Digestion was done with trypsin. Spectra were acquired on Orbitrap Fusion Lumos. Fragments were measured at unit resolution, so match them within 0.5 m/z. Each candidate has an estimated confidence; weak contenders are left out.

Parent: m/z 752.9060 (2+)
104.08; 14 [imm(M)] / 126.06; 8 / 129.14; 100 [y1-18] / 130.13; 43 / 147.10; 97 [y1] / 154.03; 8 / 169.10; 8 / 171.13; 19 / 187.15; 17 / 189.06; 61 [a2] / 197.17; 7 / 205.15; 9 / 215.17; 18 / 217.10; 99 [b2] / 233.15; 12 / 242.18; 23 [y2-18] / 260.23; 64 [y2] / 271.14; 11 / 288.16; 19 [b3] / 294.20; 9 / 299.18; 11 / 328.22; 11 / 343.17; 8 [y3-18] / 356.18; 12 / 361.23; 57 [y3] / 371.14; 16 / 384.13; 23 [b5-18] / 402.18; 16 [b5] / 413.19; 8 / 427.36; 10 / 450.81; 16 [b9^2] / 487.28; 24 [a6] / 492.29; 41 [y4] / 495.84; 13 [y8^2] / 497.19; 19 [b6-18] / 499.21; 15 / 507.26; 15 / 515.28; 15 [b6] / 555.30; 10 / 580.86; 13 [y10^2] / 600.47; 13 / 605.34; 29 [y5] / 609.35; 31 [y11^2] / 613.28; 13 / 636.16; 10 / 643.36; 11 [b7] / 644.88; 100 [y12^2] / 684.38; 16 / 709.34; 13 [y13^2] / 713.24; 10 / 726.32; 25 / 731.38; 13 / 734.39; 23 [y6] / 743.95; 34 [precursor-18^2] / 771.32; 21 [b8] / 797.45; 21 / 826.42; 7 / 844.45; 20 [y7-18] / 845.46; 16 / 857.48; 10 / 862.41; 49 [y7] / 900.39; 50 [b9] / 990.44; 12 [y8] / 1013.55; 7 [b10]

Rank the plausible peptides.
SEAGGLKQEIMTLK
Certainty: near certain

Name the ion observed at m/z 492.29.
What appears at m/z 492.29 is y4, namely the last 4 residues (MTLK), charge 1+.

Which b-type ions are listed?
b2, b3, b5, b6, b7, b8, b9 and b10.

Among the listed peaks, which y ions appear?
y1, y2, y3, y4, y5, y6, y7, y8, y10, y11, y12 and y13.